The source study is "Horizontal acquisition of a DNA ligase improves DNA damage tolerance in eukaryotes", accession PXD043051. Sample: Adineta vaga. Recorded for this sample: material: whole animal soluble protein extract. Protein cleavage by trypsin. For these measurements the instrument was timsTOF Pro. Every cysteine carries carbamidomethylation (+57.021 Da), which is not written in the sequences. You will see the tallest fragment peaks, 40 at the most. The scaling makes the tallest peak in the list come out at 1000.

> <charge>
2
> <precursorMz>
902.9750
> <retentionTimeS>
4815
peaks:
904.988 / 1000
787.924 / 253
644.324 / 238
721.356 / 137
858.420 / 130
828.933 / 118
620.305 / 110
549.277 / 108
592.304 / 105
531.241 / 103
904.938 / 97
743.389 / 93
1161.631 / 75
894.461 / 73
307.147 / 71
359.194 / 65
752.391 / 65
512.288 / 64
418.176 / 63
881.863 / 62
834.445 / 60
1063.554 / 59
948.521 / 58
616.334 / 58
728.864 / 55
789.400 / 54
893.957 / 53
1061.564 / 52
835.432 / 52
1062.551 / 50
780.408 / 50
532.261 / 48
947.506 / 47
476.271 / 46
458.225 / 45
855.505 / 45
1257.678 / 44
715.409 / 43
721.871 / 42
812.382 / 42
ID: TEKGDVVELLTAIECK
Probability correct: 0.95
Modifications: only the fixed ones | Formula: C77H133N19O28S | Precursor mass error: +3.7 ppm | Bond coverage: 9 of 15 | Residues whose order the peaks leave open: T1-E2, G4-D5, V6-E8, I13-E14, C15-K16
Assigned peaks:
  307.147 y2
  549.277 y4
  620.305 y5
  721.356 y6
  834.445 y7
  947.506 y8
  787.924 y14(2+)
  359.194 b3
  531.241 b5
  858.420 b8
  418.176 y3-H2O
  1257.678 y11-NH3
  893.957 p-H2O(2+)
  894.461 p-NH3(2+)